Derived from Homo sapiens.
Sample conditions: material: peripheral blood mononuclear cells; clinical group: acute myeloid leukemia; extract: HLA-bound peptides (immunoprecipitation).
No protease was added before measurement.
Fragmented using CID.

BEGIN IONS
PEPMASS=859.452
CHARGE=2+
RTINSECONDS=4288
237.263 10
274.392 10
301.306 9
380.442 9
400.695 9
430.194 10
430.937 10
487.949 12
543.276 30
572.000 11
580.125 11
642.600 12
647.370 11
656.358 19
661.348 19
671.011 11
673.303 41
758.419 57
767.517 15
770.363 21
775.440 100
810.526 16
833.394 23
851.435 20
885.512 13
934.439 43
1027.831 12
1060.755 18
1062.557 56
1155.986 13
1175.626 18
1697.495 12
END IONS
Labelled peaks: 661.35 [y7], 833.39 [y9 +GD], 934.44 [y10 +T], 1062.56 [y11 +K], 1175.63 [y12 +I], 758.42 [y15++ +VQL], 430.19 [b4], 543.28 [b5 +L], 656.36 [b6 +I], 885.51 [b8 +KT]
Proposed sequence: SDVQLIKTGDKVGASEA
Estimated confidence: 90%
Modifications: none | Monoisotopic mass: 1716.8894 Da | Explained intensity: 42% | Cleavages seen: 7 of 16 | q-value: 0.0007 | Stretches of unproven order: S1-D2, V3-Q4, G9-D10, K11-A17